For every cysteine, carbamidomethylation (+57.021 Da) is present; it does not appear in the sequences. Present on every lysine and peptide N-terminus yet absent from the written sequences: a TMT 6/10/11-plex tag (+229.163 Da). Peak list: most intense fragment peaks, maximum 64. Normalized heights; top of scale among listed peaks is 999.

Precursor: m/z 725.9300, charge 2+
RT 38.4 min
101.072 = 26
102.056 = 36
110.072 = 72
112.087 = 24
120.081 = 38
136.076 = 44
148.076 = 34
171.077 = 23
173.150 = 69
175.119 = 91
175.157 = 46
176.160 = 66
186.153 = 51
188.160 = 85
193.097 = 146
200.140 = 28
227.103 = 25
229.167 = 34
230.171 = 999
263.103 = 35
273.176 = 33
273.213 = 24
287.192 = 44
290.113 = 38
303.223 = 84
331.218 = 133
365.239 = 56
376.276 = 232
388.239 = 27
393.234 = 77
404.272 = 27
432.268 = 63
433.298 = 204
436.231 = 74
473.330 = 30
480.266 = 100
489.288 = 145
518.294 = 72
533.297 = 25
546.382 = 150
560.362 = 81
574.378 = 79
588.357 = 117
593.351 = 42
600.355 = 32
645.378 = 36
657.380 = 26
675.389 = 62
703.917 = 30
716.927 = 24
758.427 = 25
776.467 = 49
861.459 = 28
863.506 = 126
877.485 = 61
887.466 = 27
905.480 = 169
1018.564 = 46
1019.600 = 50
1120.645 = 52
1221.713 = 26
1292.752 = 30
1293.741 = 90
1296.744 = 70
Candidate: TTGVSTEIGK, very strong, 99%
Chemical formula: C57[13C]8H113N13[15N]2O21 | Precursor mass error: +0.7 ppm | Intensity explained: 60% | Cleavages seen: 8 of 9 | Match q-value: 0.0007 | Protein match: Sarcoplasmic/endoplasmic reticulum calcium ATPase 1 (Atp2a1, Q8R429) | Protein positions: 225-234 | Taxon: Mus musculus | Precursor neutral mass: 1449.845 Da | Peptide ends: one end was not made by the enzyme
Peaks accounted for:
  376.28 y1
  433.30 y2
  546.38 y3
  776.47 y5
  863.51 y6
  1019.60 y8
  1120.65 y9
  331.22 b1
  432.27 b2
  489.29 b3
  588.36 b4
  675.39 b5
  905.48 b7
  1018.56 b8
  657.38 b5-H2O
  758.43 b6-H2O
  887.47 b7-H2O
  303.22 a1
  404.27 a2
  560.36 a4
  877.49 a7
  716.93 p-H2O(2+)
  102.06 immonium E
  230.17 tag ion

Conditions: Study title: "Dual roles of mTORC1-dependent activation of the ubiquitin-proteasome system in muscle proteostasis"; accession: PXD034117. The sample originates from Mus musculus. The sample: material: skeletal muscle. The proteins had been digested by trypsin. Mass spectrometer: Q Exactive HF.